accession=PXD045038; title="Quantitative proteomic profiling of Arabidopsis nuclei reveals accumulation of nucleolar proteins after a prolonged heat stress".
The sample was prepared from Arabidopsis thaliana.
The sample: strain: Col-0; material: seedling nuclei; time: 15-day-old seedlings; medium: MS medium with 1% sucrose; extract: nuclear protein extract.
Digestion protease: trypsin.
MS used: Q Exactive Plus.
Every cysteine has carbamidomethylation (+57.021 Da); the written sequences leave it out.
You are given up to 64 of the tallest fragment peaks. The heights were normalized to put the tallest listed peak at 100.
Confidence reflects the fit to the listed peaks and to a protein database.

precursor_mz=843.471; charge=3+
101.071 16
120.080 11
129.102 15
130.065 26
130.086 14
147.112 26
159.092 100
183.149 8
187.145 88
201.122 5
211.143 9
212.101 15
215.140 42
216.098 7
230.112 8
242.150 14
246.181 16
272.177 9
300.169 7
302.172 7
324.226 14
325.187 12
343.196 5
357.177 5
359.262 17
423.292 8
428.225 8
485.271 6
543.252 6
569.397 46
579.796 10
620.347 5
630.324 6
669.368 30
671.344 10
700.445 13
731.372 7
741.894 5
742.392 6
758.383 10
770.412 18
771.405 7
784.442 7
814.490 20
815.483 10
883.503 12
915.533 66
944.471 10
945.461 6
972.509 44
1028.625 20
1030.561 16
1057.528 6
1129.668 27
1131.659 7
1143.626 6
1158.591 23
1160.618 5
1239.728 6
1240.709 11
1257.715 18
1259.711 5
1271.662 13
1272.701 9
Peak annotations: 147.11 [y1 +K] | 246.18 [y2 +V] | 359.26 [y3 +L] | 569.40 [y5 +PI] | 700.45 [y6 +M] | 814.49 [y7 +N] | 915.53 [y8 +T] | 1028.63 [y9 +I] | 1129.67 [y10 +T] | 1257.72 [y11 +Q] | 215.14 [b2 +TL] | 302.17 [b3 +S] | 731.37 [b6 +WKD] | 972.51 [b8 +IQ] | 1158.59 [b9 +W] | 579.80 [b9++] | 1271.66 [b10 +L] | 129.10 [y1-H2O] | 130.09 [y1-NH3] | 1239.73 [y11-H2O] | 1240.71 [y11-NH3] | 300.17 [b5-NH3++] | 741.89 [b12-H2O++] | 742.39 [b12-NH3++] | 187.15 [a2] | 183.15 [int. PI-CO] | 201.12 [int. LS] | 211.14 [int. PI] | 212.10 [int. QT-H2O] | 216.10 [int. TN] | 230.11 [int. QT] | 242.15 [int. IQ] | 324.23 [int. PIL] | 325.19 [int. LQT-H2O] | 343.20 [int. LQT] | 357.18 [int. DIQ] | 485.27 [int. KDIQ] | 543.25 [int. DIQW] | 101.07 [imm(Q)] | 159.09 [imm(W)]
Potential peptides:
1. TLSWKDIQWLQTITNMPILVK, 0.99
Elemental formula: C118H190N28O31S | Calculated mass: 2527.3873 Da | Share of listed intensity explained: 76% | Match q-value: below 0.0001 | Neutral mass: 2527.391 Da | Residues the ladder does not order: T1-L2, W4-D6, I7-Q8, P17-I18